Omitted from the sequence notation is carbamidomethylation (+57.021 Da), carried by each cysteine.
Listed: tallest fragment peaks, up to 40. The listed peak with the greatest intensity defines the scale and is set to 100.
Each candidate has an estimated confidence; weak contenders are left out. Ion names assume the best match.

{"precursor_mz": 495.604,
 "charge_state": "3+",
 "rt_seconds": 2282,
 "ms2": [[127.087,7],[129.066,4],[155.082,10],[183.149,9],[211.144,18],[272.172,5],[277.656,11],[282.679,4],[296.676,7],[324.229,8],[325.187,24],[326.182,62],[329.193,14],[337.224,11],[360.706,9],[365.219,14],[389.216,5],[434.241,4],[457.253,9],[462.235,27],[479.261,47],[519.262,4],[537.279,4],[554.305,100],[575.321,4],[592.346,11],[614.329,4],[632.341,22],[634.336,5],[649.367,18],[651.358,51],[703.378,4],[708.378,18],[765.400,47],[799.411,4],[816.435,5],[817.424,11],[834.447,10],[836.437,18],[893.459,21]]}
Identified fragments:
y2: 272.172
y3: 329.193
y4: 457.253
y5: 554.305
y5++: 277.656
y6: 651.358
y6++: 326.182
y7: 708.378
y8: 765.400
y9: 836.437
y10: 893.459
b2: 155.082
b4: 365.219
b5: 479.261
b6: 592.346
b7: 649.367
b10: 834.447
y5-NH3: 537.279
y6-NH3: 634.336
b5-NH3: 462.235
b6-NH3: 575.321
b7-NH3: 632.341
b8-NH3: 703.378
b10-H2O: 816.435
b10-NH3: 817.424
a2: 127.087
a4: 337.224
internal GA: 129.066
internal PI-CO: 183.149
internal PI: 211.144
internal PIN: 325.187
Shortlist: {"PGPINIGAGGPPQGPR": 0.99}
Modified residues: none; Chemical formula: C65H105N21O19; Theoretical neutral mass: 1483.7896 Da; Cleavages seen: 12 of 15; Protein match: Cleavage stimulation factor subunit 2 tau variant (CSTF2T, Q9H0L4); Neutral mass: 1483.790 Da

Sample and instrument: The sample was taken from Homo sapiens. These are HCD spectra.